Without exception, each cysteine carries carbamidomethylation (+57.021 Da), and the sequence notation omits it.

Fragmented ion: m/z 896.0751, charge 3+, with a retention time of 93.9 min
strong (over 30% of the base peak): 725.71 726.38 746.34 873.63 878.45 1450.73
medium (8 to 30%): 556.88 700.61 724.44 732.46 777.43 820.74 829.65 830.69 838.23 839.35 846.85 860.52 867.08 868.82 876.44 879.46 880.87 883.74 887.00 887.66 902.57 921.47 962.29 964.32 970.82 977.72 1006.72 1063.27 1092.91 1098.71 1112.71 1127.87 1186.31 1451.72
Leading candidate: TTIPEEEEEEEEEPIGVAVE(me)EER
Conf.: 15%
Alternative assignments: TTIPEEEEEEEEEPIGVAVEE(me)ER (confidence 10%); TTIPEEEEEEEEEPIGVAVEEE(me)R (confidence 10%)
Same sequence; the site is what is uncertain.
Observed mass: 2685.203 Da
Assignments for the first candidate: 556.88 is y10^2+, 746.34 is y6, 902.57 is y8, 921.47 is b16^2+, 962.29 is b17-H2O^2+, 1006.72 is b18^2+, 1112.71 is y10, 1127.87 is b20^2+, 1186.31 is y20^2+

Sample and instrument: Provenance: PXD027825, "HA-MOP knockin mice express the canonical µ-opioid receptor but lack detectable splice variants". Taxonomy: Mus musculus. Protease: trypsin. Spectra were acquired by CID fragmentation; the instrument was LTQ Orbitrap Velos. Fragment tolerance: 0.5 m/z.